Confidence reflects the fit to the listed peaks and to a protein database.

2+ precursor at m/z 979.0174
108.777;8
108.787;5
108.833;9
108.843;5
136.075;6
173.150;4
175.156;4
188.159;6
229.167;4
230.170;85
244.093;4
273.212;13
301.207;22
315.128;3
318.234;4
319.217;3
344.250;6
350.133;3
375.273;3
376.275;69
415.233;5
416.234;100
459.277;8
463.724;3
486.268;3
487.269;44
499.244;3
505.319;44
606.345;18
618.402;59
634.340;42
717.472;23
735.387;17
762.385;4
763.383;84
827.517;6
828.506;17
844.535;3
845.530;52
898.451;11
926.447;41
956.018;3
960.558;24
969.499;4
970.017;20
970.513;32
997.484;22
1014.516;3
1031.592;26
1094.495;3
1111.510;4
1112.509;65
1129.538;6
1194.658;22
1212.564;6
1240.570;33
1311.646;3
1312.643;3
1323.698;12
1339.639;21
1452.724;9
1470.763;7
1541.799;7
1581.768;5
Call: (+229.16)-ADAFEYADQVLEK(+229.16), probability 0.99
PTMs: a TMT 6/10/11-plex tag on the N-terminus and a TMT 6/10/11-plex tag on K13
Calculated mass: 1956.0246 Da
Backbone bonds with an ion: 12 of 12
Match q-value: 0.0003
From protein: UPF0603 protein At1g54780, chloroplastic (At1g54780, Q9ZVL6)
Neutral mass: 1956.020 Da
What each peak is:
416.23  b2
230.17  whole tag
763.38  b5
376.28  y1
1112.51  b8
618.40  y3
845.53  y5
505.32  y2
487.27  b3
634.34  b4
926.45  b6
1240.57  b9
970.51  prec-NH3^2+
1031.59  y7
960.56  y6
717.47  y4
1194.66  y8
301.21  b1
997.48  b7
1339.64  b10
970.02  prec-H2O^2+
606.35  a4
735.39  a5
828.51  y5-NH3
273.21  a1
1323.70  y9
898.45  a6
1452.72  b11
459.28  a3
1470.76  y10
1541.80  y11
136.08  immonium Y
827.52  y5-H2O
1581.77  b12
244.09  internal DQ
1312.64  a10 iso1
1311.65  a10
315.13  internal ADQ
350.13  internal YAD
1094.50  b8-H2O

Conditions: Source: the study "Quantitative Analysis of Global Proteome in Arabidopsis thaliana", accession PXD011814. Derived from Arabidopsis thaliana. Sample conditions: material: seedling. The peptides come from proteins digested with trypsin. How were the spectra acquired? On Q Exactive, using HCD.